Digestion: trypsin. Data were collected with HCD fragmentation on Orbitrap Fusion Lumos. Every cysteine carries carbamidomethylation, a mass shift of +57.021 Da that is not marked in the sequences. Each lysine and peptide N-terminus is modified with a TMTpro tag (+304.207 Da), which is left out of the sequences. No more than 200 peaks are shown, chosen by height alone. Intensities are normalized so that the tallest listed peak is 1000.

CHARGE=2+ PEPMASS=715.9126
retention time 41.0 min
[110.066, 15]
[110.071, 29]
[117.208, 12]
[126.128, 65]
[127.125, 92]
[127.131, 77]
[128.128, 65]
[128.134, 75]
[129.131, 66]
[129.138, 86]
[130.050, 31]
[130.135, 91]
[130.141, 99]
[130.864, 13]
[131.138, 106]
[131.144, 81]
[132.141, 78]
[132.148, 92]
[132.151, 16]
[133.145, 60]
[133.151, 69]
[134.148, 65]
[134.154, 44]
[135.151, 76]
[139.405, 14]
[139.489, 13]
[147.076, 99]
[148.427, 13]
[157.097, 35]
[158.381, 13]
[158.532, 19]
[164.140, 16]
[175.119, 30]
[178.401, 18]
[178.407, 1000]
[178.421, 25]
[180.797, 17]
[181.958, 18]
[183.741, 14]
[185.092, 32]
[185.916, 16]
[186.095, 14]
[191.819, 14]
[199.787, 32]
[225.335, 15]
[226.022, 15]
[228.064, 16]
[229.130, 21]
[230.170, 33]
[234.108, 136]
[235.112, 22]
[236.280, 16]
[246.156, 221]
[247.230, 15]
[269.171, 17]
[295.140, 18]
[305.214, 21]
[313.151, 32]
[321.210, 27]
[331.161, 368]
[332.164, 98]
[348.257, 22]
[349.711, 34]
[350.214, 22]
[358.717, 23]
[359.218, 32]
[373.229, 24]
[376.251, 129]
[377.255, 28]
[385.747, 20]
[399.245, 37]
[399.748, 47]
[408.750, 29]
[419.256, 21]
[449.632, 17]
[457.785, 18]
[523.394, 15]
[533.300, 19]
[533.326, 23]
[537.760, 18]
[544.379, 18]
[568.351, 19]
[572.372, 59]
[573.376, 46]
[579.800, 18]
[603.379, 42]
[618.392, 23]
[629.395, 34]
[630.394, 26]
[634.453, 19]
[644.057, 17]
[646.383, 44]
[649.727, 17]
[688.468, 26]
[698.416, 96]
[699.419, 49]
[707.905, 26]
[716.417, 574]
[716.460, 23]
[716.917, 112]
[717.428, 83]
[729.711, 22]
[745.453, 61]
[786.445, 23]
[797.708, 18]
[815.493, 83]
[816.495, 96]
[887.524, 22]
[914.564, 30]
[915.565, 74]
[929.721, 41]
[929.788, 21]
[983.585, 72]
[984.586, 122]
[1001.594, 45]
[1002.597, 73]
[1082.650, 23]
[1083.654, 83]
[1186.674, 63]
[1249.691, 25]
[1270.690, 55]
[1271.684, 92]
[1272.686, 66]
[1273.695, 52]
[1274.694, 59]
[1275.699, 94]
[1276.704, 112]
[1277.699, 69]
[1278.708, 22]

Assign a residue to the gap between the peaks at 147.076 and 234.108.
Gap 87.032: serine (S), residue mass 87.032.

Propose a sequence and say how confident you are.
APVGSVVSVPSQ 99%

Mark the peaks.
331.161 [y3], 234.108 [y2], 376.251 [b1], 131.138 [reporter ion], 130.141 [reporter ion], 147.076 [y1], 332.164 [y3 M+1], 698.416 [b5-H2O], 132.148 [reporter ion], 127.125 [reporter ion], 130.135 [reporter ion], 129.138 [reporter ion], 815.493 [b6], 131.144 [reporter ion], 132.141 [reporter ion], 127.131 [reporter ion], 135.151 [reporter ion], 128.134 [reporter ion], 983.585 [b8-H2O], 133.151 [reporter ion], 129.131 [reporter ion], 134.148 [reporter ion], 126.128 [reporter ion], 128.128 [reporter ion], 133.145 [reporter ion], 572.372 [b3], 699.419 [b5-H2O M+1], 1001.594 [b8], 134.154 [reporter ion], 629.395 [b4], 313.151 [y3-H2O], 914.564 [b7], 377.255 [b1 M+1], 630.394 [b4 M+1], 1082.650 [b9-H2O], 235.112 [y2 M+1], 348.257 [a1], 305.214 [tag ion], 544.379 [a3], 132.151 [reporter ion]

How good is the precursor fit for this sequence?
Error +0.4 ppm vs. calculated m/z 715.9123.

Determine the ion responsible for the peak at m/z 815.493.
That peak, m/z 815.493, is b6: the first 6 residues (APVGSV), charge 1+.

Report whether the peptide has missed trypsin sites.
Zero missed sites.